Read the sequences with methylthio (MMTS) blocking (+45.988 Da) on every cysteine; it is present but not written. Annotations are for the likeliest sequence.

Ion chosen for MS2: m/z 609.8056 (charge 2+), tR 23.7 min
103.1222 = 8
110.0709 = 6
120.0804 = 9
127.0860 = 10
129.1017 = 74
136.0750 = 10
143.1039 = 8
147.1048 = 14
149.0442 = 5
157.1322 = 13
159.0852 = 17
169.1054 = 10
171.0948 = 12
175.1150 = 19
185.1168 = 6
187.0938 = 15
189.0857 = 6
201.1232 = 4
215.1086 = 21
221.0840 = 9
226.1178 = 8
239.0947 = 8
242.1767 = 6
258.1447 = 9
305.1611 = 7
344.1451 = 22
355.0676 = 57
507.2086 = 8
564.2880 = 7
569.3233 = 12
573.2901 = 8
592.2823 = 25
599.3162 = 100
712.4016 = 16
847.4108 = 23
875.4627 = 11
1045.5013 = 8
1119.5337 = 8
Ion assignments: 136.0750 is imm Y | 344.1451 is b3 | 507.2086 is b4 | 599.3162 is y5 | 712.4016 is y6 | 875.4627 is y7 | 1119.5337 is y9
Proposed peptide: VDEYIPTPER
P(correct): 85%
Competing matches: something else - 15%
Mods: none
Formula: C54H83N13O19
Calculated monoisotopic mass: 1217.5928 Da
Explained intensity: 28%
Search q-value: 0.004
From protein: Elongation factor Tu, mitochondrial (TUF1, P02992)
Protein positions: 234-243
Measured neutral mass: 1217.597 Da
Peptide ends: one end was not made by the enzyme
Order not fixed by the main ion series: D2-E3, P6-R10

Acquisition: Taxonomy: Saccharomyces cerevisiae. Recorded for this sample: material: extracellular vesicles. Peptides were produced with trypsin as the protease. Instrument for these spectra: Q Exactive.